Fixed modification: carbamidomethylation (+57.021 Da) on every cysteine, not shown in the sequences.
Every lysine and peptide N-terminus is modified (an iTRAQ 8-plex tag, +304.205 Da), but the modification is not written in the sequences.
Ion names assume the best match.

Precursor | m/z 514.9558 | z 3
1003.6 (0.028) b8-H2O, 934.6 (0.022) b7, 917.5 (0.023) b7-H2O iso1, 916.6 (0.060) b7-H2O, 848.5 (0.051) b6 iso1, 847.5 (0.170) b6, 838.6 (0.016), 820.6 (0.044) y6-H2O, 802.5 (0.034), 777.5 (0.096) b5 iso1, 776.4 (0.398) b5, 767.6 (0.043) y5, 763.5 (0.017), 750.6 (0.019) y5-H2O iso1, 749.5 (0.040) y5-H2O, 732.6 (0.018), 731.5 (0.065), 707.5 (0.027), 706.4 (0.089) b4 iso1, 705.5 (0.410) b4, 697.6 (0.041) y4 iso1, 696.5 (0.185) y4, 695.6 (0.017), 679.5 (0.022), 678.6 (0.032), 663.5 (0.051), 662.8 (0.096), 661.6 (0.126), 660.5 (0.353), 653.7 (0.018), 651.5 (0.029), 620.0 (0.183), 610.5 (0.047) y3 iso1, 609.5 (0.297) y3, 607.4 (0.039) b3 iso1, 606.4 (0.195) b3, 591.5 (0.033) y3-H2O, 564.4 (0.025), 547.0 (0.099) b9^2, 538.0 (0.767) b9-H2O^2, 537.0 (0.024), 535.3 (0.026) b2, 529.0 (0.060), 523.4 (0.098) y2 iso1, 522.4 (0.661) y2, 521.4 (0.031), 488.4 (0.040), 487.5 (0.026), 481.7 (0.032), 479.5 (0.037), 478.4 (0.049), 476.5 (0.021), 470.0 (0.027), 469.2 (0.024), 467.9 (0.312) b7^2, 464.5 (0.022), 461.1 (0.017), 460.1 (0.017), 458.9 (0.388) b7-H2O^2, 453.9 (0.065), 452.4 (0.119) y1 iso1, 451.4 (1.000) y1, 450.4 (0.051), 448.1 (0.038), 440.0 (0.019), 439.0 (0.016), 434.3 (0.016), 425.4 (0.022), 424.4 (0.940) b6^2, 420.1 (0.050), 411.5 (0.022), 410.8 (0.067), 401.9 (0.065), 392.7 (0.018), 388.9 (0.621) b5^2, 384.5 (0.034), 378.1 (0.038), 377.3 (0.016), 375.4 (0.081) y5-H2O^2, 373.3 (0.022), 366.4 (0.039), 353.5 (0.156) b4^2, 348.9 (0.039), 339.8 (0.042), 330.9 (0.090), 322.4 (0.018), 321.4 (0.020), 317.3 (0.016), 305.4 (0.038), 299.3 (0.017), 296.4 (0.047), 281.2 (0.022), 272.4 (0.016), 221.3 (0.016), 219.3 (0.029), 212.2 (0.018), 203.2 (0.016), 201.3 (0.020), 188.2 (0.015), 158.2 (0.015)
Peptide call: DDAVAASSAK, 0.99
Mods: only the fixed ones | Calculated monoisotopic mass: 1541.8511 Da | Precursor error: -3.6 ppm | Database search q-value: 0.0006 | Source protein: Protein diaphanous homolog 1 (Diaph1, F1M775) | Residues: 1233-1242 | Order not fixed by the main ion series: D1-D2

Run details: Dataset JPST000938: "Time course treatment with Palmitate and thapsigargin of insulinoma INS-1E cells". The sample was sourced from Rattus rattus. Sample conditions: material: INS-1E insulinoma cells; strain: INS-1E. For digestion, trypsin was used. Spectra were recorded on LTQ Orbitrap Velos using CID fragmentation. Low-resolution MS/MS; allow 0.5 m/z on fragment masses.